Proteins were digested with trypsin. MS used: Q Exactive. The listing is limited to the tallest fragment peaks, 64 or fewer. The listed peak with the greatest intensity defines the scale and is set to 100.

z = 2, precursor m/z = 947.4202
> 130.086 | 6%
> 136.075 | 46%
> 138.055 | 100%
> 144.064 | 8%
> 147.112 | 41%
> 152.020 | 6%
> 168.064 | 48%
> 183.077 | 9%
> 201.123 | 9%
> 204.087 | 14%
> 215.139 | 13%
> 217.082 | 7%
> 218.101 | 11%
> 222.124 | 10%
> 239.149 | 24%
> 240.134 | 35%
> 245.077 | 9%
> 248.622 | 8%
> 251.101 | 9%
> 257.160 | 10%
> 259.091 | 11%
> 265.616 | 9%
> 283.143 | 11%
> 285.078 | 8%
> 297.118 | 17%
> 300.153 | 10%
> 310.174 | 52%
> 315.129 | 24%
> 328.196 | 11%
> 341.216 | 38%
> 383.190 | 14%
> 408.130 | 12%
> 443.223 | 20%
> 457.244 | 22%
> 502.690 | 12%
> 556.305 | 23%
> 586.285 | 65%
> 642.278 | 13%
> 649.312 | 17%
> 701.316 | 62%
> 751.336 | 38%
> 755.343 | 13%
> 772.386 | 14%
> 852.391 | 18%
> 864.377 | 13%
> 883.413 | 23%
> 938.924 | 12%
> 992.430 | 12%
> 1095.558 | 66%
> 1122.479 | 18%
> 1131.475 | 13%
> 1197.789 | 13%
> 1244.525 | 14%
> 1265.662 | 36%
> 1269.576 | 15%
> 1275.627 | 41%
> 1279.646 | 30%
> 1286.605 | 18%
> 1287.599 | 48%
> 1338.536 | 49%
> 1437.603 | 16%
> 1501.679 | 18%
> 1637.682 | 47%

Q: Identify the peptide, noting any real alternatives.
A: {"KQADITDEEYN(deam)EFYK": "99%"}

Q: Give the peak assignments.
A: {"130.086": "y1-NH3", "136.075": "immonium Y", "147.112": "y1", "215.139": "internal IT", "217.082": "internal TD", "239.149": "b2-H2O", "240.134": "b2-NH3", "245.077": "internal DE", "257.160": "b2", "259.091": "internal EE", "300.153": "internal ADI", "310.174": "y2", "315.129": "internal QAD", "328.196": "b3", "443.223": "b4", "457.244": "y3", "556.305": "b5", "586.285": "y4", "701.316": "y5", "755.343": "b7-NH3", "772.386": "b7", "864.377": "y6", "883.413": "b8-H2O", "938.924": "p-NH3++", "1122.479": "y8", "1338.536": "y10", "1437.603": "b12", "1637.682": "y13"}